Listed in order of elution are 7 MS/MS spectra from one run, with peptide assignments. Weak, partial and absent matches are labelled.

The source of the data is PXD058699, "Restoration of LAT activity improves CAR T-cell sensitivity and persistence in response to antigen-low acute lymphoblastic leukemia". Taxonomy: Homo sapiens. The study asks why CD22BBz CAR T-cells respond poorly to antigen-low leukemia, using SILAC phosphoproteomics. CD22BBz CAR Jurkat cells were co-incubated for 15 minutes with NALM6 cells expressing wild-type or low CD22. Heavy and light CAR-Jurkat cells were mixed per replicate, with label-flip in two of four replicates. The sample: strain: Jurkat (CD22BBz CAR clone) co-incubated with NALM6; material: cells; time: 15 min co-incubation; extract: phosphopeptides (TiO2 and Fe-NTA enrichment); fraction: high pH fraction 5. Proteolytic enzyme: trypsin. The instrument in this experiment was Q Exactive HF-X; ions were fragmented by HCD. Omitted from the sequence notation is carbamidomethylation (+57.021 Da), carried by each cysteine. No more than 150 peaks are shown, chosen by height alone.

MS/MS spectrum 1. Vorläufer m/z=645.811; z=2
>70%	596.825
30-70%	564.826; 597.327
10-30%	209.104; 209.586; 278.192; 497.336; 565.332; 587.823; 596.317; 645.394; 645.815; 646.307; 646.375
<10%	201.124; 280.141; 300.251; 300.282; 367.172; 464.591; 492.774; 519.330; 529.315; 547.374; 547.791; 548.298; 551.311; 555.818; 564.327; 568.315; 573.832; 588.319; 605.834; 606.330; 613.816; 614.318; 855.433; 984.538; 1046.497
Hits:
1) AHASLM[Oxidation]S[Phospho]PGR[Label:13C(6)]R[Label:13C(6)] (confidence 0.60)
Fragment annotation: 497.336 = y4; 209.104 = b2; 280.141 = b3; 367.172 = b4; 984.538 = y9-98; 492.774 = y9-98^2; 596.825 = p-98^2; 613.816 = p-64^2; 645.815 = p^2; 201.124 = internal SL; 597.327 = p-98^2 isotope; 614.318 = p-64^2 isotope

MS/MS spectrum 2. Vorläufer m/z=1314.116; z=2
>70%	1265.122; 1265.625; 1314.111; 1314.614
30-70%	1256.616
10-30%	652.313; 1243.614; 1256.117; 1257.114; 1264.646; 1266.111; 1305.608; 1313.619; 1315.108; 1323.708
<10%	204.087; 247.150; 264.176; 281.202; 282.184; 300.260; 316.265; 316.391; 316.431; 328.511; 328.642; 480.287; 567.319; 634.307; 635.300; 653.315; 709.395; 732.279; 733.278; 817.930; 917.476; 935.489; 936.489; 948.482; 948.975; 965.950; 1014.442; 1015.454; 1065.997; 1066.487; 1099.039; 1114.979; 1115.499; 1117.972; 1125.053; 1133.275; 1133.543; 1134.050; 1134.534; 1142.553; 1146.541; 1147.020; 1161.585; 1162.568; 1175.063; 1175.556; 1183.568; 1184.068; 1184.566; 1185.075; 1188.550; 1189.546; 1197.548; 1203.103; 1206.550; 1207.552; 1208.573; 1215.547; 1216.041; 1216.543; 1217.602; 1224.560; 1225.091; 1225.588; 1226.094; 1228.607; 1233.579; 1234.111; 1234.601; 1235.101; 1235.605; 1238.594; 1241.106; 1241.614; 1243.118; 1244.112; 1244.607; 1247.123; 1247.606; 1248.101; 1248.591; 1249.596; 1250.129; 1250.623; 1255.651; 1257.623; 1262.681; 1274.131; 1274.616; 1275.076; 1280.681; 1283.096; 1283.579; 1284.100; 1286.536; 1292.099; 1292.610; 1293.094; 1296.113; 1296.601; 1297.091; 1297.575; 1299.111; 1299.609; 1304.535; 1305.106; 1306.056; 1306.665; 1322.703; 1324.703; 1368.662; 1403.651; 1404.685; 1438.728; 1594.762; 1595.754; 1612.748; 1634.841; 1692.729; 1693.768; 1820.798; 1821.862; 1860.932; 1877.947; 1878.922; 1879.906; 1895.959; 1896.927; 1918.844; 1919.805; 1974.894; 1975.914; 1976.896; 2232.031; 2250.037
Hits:
1) TR[Label:13C(6)]S[Phospho]WDSSSPVDR[Label:13C(6)]PEPEAASPTTR[Label:13C(6)] (confidence 0.90)
PTMs: a heavy SILAC label on R2, phosphorylation on S3, a heavy SILAC label on R12 and a heavy SILAC label on R23
Bonds covered: 12 of 22
Protein: Zinc finger C3HC-type protein 1 (ZC3HC1, Q86WB0)
Location: 352-374
Fragment annotation: 282.184 = y2; 480.287 = y4; 567.319 = y5; 709.395 = y7; 935.489 = y9; 1161.585 = y11; 1323.708 = y12; 1438.728 = y13; 1634.841 = y15; 817.930 = y15^2; 1895.959 = y18; 948.482 = y18^2; 1099.039 = y20^2; 264.176 = b2; 732.279 = b5; 1304.535 = b11; 1692.729 = b14; 1918.844 = b16; 917.476 = y9-18; 1306.665 = y12-17; 1877.947 = y18-18; 1878.922 = y18-17; 1133.543 = y21-98^2; 247.150 = b2-17; 634.307 = b5-98; 1206.550 = b11-98; 1368.662 = b12-98; 1594.762 = b14-98; 1175.063 = b22-98^2; 1215.547 = b22-17^2; 1265.122 = p-98^2; 1305.106 = p-18^2; 1314.111 = p^2; 733.278 = b5 isotope; 936.489 = y9 isotope; 948.975 = y18^2 isotope; 1134.050 = y21-98^2 isotope; 1175.556 = b22-98^2 isotope; 1207.552 = b11-98 isotope; 1216.041 = b22-17^2 isotope; 1216.543 = b22-17^2 2nd isotope; 1265.625 = p-98^2 isotope; 1305.608 = p-18^2 isotope; 1314.614 = p^2 isotope; 1315.108 = p^2 2nd isotope; 1324.703 = y12 isotope; 1595.754 = b14-98 isotope

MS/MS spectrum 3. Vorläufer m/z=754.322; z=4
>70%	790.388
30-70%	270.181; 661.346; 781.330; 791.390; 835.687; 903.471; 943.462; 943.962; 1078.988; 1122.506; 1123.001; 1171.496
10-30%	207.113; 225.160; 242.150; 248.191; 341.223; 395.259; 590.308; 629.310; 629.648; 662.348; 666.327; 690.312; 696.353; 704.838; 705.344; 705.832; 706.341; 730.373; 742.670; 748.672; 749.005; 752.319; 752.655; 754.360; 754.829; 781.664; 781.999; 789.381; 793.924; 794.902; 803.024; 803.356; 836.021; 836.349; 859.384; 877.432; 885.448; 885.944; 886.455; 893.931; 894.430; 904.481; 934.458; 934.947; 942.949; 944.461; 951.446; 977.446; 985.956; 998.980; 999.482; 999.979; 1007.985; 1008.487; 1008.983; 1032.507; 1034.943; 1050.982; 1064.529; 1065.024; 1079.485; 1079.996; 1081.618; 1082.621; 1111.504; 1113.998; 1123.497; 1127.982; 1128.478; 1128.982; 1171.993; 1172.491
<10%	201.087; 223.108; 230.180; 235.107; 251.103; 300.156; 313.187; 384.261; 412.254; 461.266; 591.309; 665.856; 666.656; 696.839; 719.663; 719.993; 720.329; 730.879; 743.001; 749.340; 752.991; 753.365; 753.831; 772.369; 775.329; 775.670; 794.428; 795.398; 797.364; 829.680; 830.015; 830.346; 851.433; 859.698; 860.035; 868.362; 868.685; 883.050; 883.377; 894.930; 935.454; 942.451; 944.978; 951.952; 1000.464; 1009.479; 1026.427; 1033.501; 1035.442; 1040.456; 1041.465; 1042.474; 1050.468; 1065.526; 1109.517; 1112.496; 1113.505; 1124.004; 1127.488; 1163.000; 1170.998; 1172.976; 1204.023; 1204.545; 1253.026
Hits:
1) GLVAAYSGES[Phospho]DS[Phospho]EEEQER[Label:13C(6)]GGPER[Label:13C(6)]EEK[Label:2H(4)] (confidence 0.85)
PTMs: phosphorylation on S10, phosphorylation on S12, a heavy SILAC label on R18, a heavy SILAC label on R23 and a SILAC label on K26
Bonds covered: 6 of 25
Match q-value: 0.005
Protein: RNA-binding protein 10 (RBM10, P98175)
Location: 727-752
Fragment annotation: 665.856 = y11^2; 730.373 = y12^2; 794.902 = y13^2; 868.362 = y21^3; 270.181 = b3; 341.223 = b4; 412.254 = b5; 893.931 = y15-98^2; 951.446 = y16-98^2; 1034.943 = y17-98^2; 1127.982 = y19-98^2; 1171.496 = y20-98^2; 1253.026 = y21-98^2; 384.261 = a5; 730.879 = y12^2 isotope; 795.398 = y13^2 isotope; 894.430 = y15-98^2 isotope; 894.930 = y15-98^2 2nd isotope; 951.952 = y16-98^2 isotope; 1035.442 = y17-98^2 isotope; 1128.478 = y19-98^2 isotope; 1128.982 = y19-98^2 2nd isotope; 1171.993 = y20-98^2 isotope; 1172.491 = y20-98^2 2nd isotope

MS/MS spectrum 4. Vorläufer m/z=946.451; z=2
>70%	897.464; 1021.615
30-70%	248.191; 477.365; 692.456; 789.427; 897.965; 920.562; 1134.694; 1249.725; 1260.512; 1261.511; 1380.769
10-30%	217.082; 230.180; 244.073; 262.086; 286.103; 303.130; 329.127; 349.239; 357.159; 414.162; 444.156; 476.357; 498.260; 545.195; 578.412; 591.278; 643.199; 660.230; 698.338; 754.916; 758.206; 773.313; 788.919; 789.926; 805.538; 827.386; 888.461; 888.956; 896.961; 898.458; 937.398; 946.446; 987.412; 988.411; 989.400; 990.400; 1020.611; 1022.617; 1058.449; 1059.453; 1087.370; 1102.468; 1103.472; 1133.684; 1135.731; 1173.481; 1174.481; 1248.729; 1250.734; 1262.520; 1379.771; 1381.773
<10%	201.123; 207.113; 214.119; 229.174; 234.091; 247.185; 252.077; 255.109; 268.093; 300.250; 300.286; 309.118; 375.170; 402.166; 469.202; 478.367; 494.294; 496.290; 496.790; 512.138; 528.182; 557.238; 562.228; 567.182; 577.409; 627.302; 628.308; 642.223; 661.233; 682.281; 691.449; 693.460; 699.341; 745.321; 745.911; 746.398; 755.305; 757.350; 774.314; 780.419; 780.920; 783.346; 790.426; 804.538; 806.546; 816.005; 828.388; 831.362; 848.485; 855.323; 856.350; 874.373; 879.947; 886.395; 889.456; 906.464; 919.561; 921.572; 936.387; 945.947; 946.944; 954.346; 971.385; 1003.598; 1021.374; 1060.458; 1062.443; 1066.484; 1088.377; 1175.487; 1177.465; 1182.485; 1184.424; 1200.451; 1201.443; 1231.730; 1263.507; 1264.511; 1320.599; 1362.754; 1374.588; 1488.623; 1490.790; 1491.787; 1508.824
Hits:
1) SES[Phospho]QMDITDINTPK[Label:2H(4)]PK[Label:2H(4)] (confidence 0.99)
PTMs: phosphorylation on S3, a SILAC label on K14 and a SILAC label on K16
Bonds covered: 12 of 15
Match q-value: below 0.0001
Protein: Neprilysin (MME, P08473)
Location: 4-19
Fragment annotation: 248.191 = y2; 477.365 = y4; 578.412 = y5; 692.456 = y6; 805.538 = y7; 920.562 = y8; 1021.615 = y9; 1134.694 = y10; 1249.725 = y11; 1380.769 = y12; 1508.824 = y13; 754.916 = y13^2; 217.082 = b2; 512.138 = b4; 758.206 = b6; 1087.370 = b9; 1200.451 = b10; 230.180 = y2-18; 1003.598 = y9-18; 1362.754 = y12-18; 1491.787 = y13-17; 745.911 = y13-18^2; 746.398 = y13-17^2; 789.427 = y14-98^2; 286.103 = b3-98; 414.162 = b4-98; 660.230 = b6-98; 773.313 = b7-98; 1102.468 = b10-98; 897.464 = p-98^2; 946.446 = p^2; 478.367 = y4 isotope; 661.233 = b6-98 isotope; 693.460 = y6 isotope; 774.314 = b7-98 isotope; 789.926 = y14-98^2 isotope; 790.426 = y14-98^2 2nd isotope; 806.546 = y7 isotope; 897.965 = p-98^2 isotope; 921.572 = y8 isotope; 946.944 = p^2 isotope; 1022.617 = y9 isotope; 1088.377 = b9 isotope; 1103.472 = b10-98 isotope; 1250.734 = y11 isotope; 1381.773 = y12 isotope

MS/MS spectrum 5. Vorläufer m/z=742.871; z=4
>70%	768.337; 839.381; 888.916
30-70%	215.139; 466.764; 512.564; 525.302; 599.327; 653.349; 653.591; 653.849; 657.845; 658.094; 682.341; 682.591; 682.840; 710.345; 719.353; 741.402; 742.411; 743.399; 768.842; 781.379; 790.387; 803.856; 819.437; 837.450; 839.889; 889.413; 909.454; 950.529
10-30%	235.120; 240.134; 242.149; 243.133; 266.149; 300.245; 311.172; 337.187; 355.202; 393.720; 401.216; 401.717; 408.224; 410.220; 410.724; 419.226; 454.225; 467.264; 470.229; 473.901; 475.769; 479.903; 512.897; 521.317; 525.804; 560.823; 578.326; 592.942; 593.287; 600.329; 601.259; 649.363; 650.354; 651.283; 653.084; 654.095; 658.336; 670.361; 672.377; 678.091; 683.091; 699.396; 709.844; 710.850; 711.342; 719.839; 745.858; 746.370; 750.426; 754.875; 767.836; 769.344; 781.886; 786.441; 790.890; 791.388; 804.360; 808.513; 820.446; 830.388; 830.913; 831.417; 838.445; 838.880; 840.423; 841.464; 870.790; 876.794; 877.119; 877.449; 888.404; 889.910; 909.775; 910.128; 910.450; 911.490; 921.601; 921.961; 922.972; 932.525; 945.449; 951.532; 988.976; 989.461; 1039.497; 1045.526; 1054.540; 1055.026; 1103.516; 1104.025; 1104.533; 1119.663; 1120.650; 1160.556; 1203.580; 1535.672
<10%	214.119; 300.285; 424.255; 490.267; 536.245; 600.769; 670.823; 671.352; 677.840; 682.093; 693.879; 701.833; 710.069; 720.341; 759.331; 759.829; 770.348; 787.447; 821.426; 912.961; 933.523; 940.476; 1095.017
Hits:
1) ELPPAAAIGATSLVAAPHS[Phospho]SSSSPSK[Label:2H(4)]DSSR[Label:13C(6)] (confidence 0.20)
2) ELPPAAAIGATSLVAAPHSSSSS[Phospho]PSK[Label:2H(4)]DSSR[Label:13C(6)] (confidence 0.20)
3) ELPPAAAIGATSLVAAPHSS[Phospho]SSSPSK[Label:2H(4)]DSSR[Label:13C(6)] (confidence 0.20)
4) ELPPAAAIGATSLVAAPHSSS[Phospho]SSPSK[Label:2H(4)]DSSR[Label:13C(6)] (confidence 0.15)
Fragment annotation (best match): 355.202 = y3; 470.229 = y4; 786.441 = y7; 393.720 = y7^2; 651.283 = y12^2; 1535.672 = y14; 768.337 = y14^2; 512.564 = y14^3; 803.856 = y15^2; 536.245 = y15^3; 839.381 = y16^2; 888.916 = y17^2; 592.942 = y17^3; 945.449 = y18^2; 988.976 = y19^2; 1039.497 = y20^2; 1103.516 = y22^2; 909.454 = y28^3; 682.341 = y28^4; 243.133 = b2; 650.354 = b7; 337.187 = y3-18; 1203.580 = y12-98; 670.823 = y13-98^2; 719.353 = y14-98^2; 759.331 = y14-18^2; 759.829 = y14-17^2; 754.875 = y15-98^2; 790.387 = y16-98^2; 830.388 = y16-18^2; 1054.540 = y22-98^2; 1095.017 = y22-17^2; 419.226 = b4-18; 490.267 = b5-18; 215.139 = a2; 214.119 = internal AAA; 240.134 = internal PAA; 242.149 = internal AIG; 266.149 = internal PPA; 311.172 = internal PAAA; 408.224 = internal PPAAA; 424.255 = internal PAAAI; 512.897 = y14^3 isotope; 682.591 = y28^4 isotope; 682.840 = y28^4 2nd isotope; 683.091 = y28^4 3rd isotope; 768.842 = y14^2 isotope; 769.344 = y14^2 2nd isotope; 787.447 = y7 isotope; 790.890 = y16-98^2 isotope; 791.388 = y16-98^2 2nd isotope; 804.360 = y15^2 isotope; 839.889 = y16^2 isotope; 889.413 = y17^2 isotope; 889.910 = y17^2 2nd isotope; 1104.025 = y22^2 isotope; 1104.533 = y22^2 2nd isotope

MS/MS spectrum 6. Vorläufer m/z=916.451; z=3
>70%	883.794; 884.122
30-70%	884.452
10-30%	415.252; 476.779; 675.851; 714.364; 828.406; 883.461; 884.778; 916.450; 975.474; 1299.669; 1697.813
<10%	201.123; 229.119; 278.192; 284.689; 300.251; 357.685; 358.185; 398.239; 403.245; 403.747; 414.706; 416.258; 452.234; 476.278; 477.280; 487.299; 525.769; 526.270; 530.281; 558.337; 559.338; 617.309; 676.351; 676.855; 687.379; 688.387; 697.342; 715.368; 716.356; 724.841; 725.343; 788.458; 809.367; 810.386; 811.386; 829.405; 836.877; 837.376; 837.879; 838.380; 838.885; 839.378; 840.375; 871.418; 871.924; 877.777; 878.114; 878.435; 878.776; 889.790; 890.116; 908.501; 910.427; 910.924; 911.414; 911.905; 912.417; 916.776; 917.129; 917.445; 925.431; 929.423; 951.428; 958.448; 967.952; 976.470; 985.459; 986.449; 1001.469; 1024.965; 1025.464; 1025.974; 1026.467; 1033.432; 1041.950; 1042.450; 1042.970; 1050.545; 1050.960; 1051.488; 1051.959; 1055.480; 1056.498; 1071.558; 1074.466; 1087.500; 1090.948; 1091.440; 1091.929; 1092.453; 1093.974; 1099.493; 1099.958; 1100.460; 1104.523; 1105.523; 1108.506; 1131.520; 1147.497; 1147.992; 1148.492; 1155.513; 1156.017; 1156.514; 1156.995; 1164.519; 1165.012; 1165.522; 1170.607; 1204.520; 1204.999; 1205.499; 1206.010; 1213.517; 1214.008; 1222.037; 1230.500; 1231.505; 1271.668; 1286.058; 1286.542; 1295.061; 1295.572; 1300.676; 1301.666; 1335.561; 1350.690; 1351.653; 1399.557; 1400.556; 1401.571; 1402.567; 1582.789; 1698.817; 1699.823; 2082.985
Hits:
1) LIR[Label:13C(6)]DFQEYVEPGEDFPAS[Phospho]PQR[Label:13C(6)]R[Label:13C(6)] (confidence 0.90)
PTMs: a heavy SILAC label on R3, phosphorylation on S18, a heavy SILAC label on R21 and a heavy SILAC label on R22
Bonds covered: 7 of 21
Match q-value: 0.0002
Protein: Cytoplasmic dynein 1 light intermediate chain 1 (DYNC1LI1, Q9Y6G9)
Location: 190-211
Fragment annotation: 284.689 = y4^2; 452.234 = y7^2; 525.769 = y8^2; 724.841 = y12^2; 908.501 = b7; 1071.558 = b8; 1299.669 = b10; 1582.789 = b13; 1697.813 = b14; 403.245 = y7-98^2; 476.779 = y8-98^2; 1350.690 = y12-98; 675.851 = y12-98^2; 487.299 = b4-17; 1271.668 = a10; 883.794 = p-98^3; 916.450 = p^3; 201.123 = internal VE-28; 229.119 = internal VE; 403.747 = y7-98^2 isotope; 477.280 = y8-98^2 isotope; 526.270 = y8^2 isotope; 676.351 = y12-98^2 isotope; 676.855 = y12-98^2 2nd isotope; 725.343 = y12^2 isotope; 884.122 = p-98^3 isotope; 884.452 = p-98^3 2nd isotope; 884.778 = p-98^3 3rd isotope; 1300.676 = b10 isotope; 1698.817 = b14 isotope; 1699.823 = b14 2nd isotope

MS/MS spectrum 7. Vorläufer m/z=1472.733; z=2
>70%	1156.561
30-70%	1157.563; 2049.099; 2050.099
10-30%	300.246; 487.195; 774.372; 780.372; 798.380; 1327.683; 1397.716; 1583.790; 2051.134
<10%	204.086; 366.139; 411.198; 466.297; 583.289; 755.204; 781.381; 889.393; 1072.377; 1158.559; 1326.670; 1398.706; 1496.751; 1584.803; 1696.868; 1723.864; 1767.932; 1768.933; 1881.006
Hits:
1) ASQS[Phospho]MPTIPALALSVAGIPGLDEANTSPR (confidence 0.45)
2) AS[Phospho]QSMPTIPALALSVAGIPGLDEANTSPR (confidence 0.30)
3) ASQSMPT[Phospho]IPALALSVAGIPGLDEANTSPR (confidence 0.15)
Protein: Dedicator of cytokinesis protein 2 (DOCK2, Q92608)
Location: 1754-1782
Fragment annotation (best match): 774.372 = y7; 889.393 = y8; 1156.561 = y11; 1326.670 = y13; 1397.716 = y14; 1496.751 = y15; 1583.790 = y16; 1696.868 = y17; 1767.932 = y18; 1881.006 = y19; 2049.099 = y21; 487.195 = b5-98; 798.380 = b8-98; 1157.563 = y11 isotope; 1158.559 = y11 2nd isotope; 1327.683 = y13 isotope; 1584.803 = y16 isotope; 1768.933 = y18 isotope; 2050.099 = y21 isotope